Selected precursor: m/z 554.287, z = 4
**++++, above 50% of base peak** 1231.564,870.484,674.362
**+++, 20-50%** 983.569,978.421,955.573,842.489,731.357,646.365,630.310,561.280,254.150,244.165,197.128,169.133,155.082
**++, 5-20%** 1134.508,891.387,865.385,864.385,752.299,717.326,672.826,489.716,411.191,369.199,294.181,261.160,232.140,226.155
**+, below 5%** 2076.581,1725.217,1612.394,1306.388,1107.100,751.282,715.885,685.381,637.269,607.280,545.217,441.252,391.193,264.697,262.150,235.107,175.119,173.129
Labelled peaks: b6 = 674.362, y12 = 1231.564, b8 = 870.484, y9 = 978.421, b5 = 561.280, a8 = 842.489, internal PG = 155.082, y7 = 731.357, b9 = 983.569, y6 = 630.310, a6 = 646.365, a9 = 955.573, internal PV-CO = 169.133, internal PV = 197.128, internal PGV = 254.150, y8 = 891.387, y3 = 369.199, y11 = 1134.508, y2 = 232.140, y12+++ = 411.191, y9++ = 489.716, y13++ = 672.826, y1 = 175.119, y12-H2O++ = 607.280
Assignment: RFAEGLPVLPGVSC[Carbamidomethyl]TGGFHGR
Posterior probability: 99%
Modified residues: carbamidomethylation on C14 | Formula: C98H152N30O27S | Calculated monoisotopic mass: 2213.1164 Da | Backbone bonds with an ion: 12 of 20 | Species: Nitrososphaera viennensis | Precursor neutral mass: 2213.119 Da

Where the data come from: The sample was prepared from Nitrososphaera viennensis EN76. Conditions of this sample: strain: EN76; material: cells; treatment: copper limitation (TETA chelator); time: 13 days; extract: TRIzol protein extract. Digestion of the proteins employed trypsin. Acquired on Q Exactive Plus. The software merged each recognised isotope cluster into one peak at charge 1.